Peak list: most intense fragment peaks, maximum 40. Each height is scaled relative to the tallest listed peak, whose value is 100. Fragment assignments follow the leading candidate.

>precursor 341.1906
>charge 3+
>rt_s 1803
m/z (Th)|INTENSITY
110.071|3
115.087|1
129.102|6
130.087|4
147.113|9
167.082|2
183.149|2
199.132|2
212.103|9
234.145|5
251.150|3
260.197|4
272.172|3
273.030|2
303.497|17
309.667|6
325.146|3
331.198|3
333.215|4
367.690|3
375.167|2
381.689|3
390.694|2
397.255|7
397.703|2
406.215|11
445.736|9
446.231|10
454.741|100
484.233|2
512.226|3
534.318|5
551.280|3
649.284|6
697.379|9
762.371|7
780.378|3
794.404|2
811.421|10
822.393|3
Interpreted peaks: 110.07 (immonium H), 129.10 (y1-H2O), 130.09 (y1-NH3), 147.11 (y1), 183.15 (a2), 199.13 (y3++), 212.10 (int. PN), 251.15 (int. HL), 260.20 (y2), 303.50 (y7+++), 375.17 (int. PNY), 381.69 (b6++), 397.26 (y3), 397.70 (y6-NH3++), 406.22 (y6++), 446.23 (y7-NH3++), 454.74 (y7++), 512.23 (int. PNYH), 534.32 (y4), 649.28 (int. PNYHH), 697.38 (y5), 762.37 (b6), 794.40 (y6-NH3), 811.42 (y6)
Putative peptide: LPNYHHLK [0.99]
Modified residues: none; Monoisotopic mass: 1020.5505 Da; Backbone bonds with an ion: 7 of 7; Source protein: Dynactin subunit 6 (DCTN6, O00399); Taxon: Homo sapiens; Measured neutral mass: 1020.550 Da

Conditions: Source species: Homo sapiens. Fragmented using HCD.